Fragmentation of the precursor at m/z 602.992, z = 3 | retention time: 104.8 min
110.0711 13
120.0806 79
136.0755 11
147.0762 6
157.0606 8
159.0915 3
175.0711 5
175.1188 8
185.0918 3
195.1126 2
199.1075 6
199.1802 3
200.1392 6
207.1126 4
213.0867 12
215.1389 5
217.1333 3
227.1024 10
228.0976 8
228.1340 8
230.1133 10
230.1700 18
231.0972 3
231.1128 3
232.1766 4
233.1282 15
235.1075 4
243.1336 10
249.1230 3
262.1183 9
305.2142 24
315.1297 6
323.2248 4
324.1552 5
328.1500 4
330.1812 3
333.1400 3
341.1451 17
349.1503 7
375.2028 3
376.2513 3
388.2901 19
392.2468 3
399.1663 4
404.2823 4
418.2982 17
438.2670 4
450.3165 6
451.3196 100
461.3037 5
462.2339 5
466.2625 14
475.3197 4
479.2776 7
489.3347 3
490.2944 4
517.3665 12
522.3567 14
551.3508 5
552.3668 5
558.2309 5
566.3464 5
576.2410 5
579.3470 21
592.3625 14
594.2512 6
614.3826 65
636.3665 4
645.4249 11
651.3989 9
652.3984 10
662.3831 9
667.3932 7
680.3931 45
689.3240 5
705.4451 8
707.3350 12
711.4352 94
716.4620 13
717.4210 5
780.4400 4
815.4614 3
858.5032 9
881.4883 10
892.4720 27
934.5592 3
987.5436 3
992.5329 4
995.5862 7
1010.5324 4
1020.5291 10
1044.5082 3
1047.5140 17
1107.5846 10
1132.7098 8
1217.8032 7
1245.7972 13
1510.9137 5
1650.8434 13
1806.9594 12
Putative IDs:
1. SSASFNIIEFPYK(+304.21) (0.99)
Modifications: a TMTpro tag on K13 | Molecular formula: C79[13C]7H128N16[15N]2O24 | Share of listed intensity explained: 43% | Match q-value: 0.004 | Source protein: Integrin alpha-V (Itgav, P43406) | Protein positions: 948-960 | Organism: Mus musculus | Precursor neutral mass: 1805.954 Da
Assignments: 120.0806 imm(F), 136.0755 imm(Y), 147.0762 a2, 157.0606 b2-H2O, 175.0711 b2, 228.0976 b3-H2O, 305.2142 whole tag, 315.1297 b4-H2O, 333.1400 b4, 349.1503 int. SFN, 375.2028 int. FNI, 451.3196 y1, 462.2339 int. SFNI, 576.2410 b6-H2O, 594.2512 b6, 614.3826 y2, 689.3240 b7-H2O, 707.3350 b7, 711.4352 y3, 858.5032 y4, 987.5436 y5, 1806.9594 precursor

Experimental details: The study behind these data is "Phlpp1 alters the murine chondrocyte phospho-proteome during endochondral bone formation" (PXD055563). The sample was sourced from Mus musculus. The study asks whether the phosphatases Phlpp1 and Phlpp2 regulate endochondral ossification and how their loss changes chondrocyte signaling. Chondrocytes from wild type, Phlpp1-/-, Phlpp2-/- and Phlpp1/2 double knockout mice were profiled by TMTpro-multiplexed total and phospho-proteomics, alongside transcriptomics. Conditions of this sample: material: chondrocytes; extract: total protein (unenriched); fraction: 07. The sample was digested using trypsin. The spectra were recorded on Orbitrap Fusion Lumos.